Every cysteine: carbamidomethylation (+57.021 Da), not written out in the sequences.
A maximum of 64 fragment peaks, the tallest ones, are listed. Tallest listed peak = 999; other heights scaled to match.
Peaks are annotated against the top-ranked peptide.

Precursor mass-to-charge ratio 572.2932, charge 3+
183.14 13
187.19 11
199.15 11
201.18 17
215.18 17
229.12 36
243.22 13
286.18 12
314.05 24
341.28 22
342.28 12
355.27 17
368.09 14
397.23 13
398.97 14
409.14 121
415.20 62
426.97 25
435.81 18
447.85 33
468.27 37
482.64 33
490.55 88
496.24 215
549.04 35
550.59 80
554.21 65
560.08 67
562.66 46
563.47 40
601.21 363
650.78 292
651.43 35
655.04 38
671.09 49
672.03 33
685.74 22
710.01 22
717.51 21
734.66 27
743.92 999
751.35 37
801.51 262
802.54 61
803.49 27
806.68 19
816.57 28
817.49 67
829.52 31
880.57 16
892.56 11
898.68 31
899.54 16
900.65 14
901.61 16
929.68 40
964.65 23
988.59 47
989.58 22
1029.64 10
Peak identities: 743.92 is y12^2; 601.21 is y10^2; 650.78 is y11^2; 801.51 is y13^2; 496.24 is b4-H2O; 409.14 is y7^2; 817.49 is y7; 415.20 is b3; 751.35 is b6; 229.12 is b2; 482.64 is y8^2; 898.68 is b7; 899.54 is b7 iso1
Proposed peptide: IDWVTK[+8.0142]FPEGEYSK[+8.0142] [0.99]
PTMs: a heavy SILAC label on K6 and a heavy SILAC label on K14
Chemical formula: C68[13C]12H115N13[15N]4O24
Monoisotopic mass: 1713.8585 Da
Explained intensity: 65%
Cleavages seen: 6 of 13
From protein: Haloacid dehalogenase-like hydrolase (NWMN_2054, A0A0H3K9Q4)
Protein positions: 151-164
Measured neutral mass: 1713.858 Da

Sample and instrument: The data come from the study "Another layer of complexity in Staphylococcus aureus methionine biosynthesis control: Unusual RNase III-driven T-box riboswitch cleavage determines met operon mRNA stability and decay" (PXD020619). The material is from Staphylococcus aureus subsp. aureus str. Newman. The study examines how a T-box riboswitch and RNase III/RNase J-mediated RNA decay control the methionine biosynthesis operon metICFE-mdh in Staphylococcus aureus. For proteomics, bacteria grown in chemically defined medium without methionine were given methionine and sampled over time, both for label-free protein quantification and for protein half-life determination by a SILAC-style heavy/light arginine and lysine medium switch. Experimental condition: strain: Newman; material: cells; medium: chemically defined medium without methionine; treatment: methionine addition after methionine deprivation; dose: 10 mM methionine. Peptides were produced with trypsin as the protease. MS2 resolution: low (0.5 m/z tolerance).